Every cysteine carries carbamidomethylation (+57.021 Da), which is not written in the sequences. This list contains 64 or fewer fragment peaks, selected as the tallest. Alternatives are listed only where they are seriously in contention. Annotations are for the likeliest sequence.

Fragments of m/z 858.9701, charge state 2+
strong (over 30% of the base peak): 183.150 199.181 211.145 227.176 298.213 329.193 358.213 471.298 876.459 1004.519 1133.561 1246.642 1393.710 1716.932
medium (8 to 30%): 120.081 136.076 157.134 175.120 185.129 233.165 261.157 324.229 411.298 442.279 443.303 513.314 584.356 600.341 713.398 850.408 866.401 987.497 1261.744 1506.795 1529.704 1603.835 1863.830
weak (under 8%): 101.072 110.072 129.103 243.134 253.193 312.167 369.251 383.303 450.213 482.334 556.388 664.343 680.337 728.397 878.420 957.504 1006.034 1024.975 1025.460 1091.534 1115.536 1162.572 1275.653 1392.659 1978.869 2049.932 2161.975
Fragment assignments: 175.120 -> y(1), 329.193 -> y(3), 442.279 -> y(4), 513.314 -> y(5), 584.356 -> y(6), 713.398 -> y(7), 876.459 -> y(8), 1004.519 -> y(9), 1133.561 -> y(10), 1246.642 -> y(11), 1393.710 -> y(12), 1506.795 -> y(13), 1603.835 -> y(14), 211.145 -> b(2), 324.229 -> b(3), 471.298 -> b(4), 1275.653 -> b(11), 312.167 -> y(3)-NH3, 987.497 -> y(9)-NH3, 1115.536 -> y(10)-H2O, 183.150 -> a(2), 443.303 -> a(4), 1716.932 -> parent, 157.134 -> AL-CO internal, 185.129 -> AL internal, 243.134 -> IE internal, 358.213 -> PLF internal, 600.341 -> PLFIE internal, 728.397 -> PLFIEQ internal, 101.072 -> imm. Q, 120.081 -> imm. F, 136.076 -> imm. Y
Best hit: IPLFIEQYEAALPGR
Match confidence: 99%
Formula: C81H125N19O22
Theoretical neutral mass: 1715.9247 Da
Precursor mass error: +0.6 ppm
Explained intensity: 73%
Bonds covered: 13 of 14
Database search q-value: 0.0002
Order not shown by the fragments: P13-G14

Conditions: Organism(s): Trypanosoma brucei. Recorded for this sample: material: cells; time: bloodstream form. Proteolysis was carried out with trypsin. Acquisition instrument: Q Exactive. Processing: isotope clusters collapsed and converted to charge 1; other peaks left as measured.